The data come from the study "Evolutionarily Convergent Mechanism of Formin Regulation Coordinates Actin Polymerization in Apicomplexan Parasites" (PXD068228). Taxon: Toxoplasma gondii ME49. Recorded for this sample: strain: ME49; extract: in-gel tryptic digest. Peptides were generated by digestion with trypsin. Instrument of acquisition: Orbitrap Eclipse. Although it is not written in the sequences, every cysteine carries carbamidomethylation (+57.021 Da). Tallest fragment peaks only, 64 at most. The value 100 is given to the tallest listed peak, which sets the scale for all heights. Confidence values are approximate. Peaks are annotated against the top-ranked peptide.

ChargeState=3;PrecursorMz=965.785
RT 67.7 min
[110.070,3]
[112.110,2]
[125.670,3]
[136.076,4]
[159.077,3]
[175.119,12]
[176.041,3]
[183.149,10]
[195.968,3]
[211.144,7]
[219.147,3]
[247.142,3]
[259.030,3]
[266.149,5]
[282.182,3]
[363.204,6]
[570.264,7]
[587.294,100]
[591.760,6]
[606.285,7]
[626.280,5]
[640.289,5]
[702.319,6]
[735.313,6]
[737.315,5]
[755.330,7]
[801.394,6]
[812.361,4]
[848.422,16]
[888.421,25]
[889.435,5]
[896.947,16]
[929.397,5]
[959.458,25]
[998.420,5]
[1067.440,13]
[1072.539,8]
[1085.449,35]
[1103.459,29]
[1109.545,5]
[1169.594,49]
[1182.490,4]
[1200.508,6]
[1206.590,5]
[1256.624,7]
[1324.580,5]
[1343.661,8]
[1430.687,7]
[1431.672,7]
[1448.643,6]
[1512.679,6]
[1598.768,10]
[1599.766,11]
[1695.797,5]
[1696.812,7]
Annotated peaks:
- Imm-H, 110.070
- b2, 159.077
- y1, 175.119
- PL-28 internal, 183.149
- PL internal, 211.144
- PPA internal, 266.149
- PLA internal, 282.182
- PPPA internal, 363.204
- y4-17, 570.264
- y4, 587.294
- b13-18(2+), 591.760
- b14-18(2+), 640.289
- y5, 702.319
- b8-18, 737.315
- b8, 755.330
- y6, 801.394
- y16(2+), 848.422
- y7, 888.421
- y17(2+), 896.947
- b10, 929.397
- y8, 959.458
- b11-18, 998.420
- y9, 1072.539
- b12-18, 1085.449
- b12, 1103.459
- y10, 1169.594
- b13-18, 1182.490
- b13, 1200.508
- y11, 1256.624
- y12, 1343.661
- y13, 1430.687
- y15, 1598.768
- y15 13C, 1599.766
Peptide matches:
1) ASSSPSHTSSSSPPPASSSPLASVDPWER (almost certain, 99%)
Molecular formula: C122H187N35O47; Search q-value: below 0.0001; Neutral mass: 2894.333 Da; Stretches of unproven order: A1-S2, S3-T8, P15-A16, P26-E28